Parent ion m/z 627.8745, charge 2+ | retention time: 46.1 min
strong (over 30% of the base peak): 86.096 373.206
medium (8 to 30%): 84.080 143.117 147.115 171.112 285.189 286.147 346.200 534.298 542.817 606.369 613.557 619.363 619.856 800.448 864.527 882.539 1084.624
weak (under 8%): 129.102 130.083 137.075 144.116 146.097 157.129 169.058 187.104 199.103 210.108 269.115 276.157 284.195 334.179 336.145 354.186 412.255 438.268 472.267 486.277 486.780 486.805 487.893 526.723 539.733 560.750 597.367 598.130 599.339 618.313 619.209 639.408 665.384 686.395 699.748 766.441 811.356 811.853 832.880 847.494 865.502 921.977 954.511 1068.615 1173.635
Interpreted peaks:
y(1) +K: 147.12
y(2) +E: 276.16
y(3) +P: 373.21
y(4) +V: 472.27
y(6) +LT: 686.40
y(7) +N: 800.45
y(8)(2+) +K[+43.0058]: 486.28
y(9) +I: 1084.62
y(9)(2+): 542.82
b(2) +AV: 171.11
b(3) +I: 284.20
b(8): 882.54
y(1)-H2O: 129.10
y(1)-NH3: 130.08
y(8)-NH3: 954.51
y(9)-NH3(2+): 534.30
b(4)-NH3: 438.27
b(6)-NH3: 665.38
b(7)-NH3: 766.44
b(8)-H2O: 864.53
b(8)-NH3: 865.50
a(2): 143.12
precursor-NH3(2+): 619.36
IK[+43.0058] internal: 285.19
K[+43.0058]N internal: 286.15
imm(K-NH3): 84.08
imm(L/I): 86.10
Suggested sequence: AVIK[+43.0058]NLTVPEK
Match probability: 90%
Modified residues: carbamylation on K4 | Molecular formula: C56H99N15O17 | Calculated monoisotopic mass: 1253.7343 Da | Mass error: +0.1 ppm | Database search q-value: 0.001 | From protein: Annexin (L484_022108, W9QYY2) | Protein positions: 234-244

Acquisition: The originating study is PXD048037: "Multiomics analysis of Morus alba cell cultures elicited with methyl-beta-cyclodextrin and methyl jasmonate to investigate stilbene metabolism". organism=Morus alba. Conditions of this sample: material: suspension culture cells; extract: total protein, phenol extraction, tryptic digest. Proteins were subjected to digestion with trypsin. Acquired on 6550 iFunnel Q-TOF LC/MS with CID.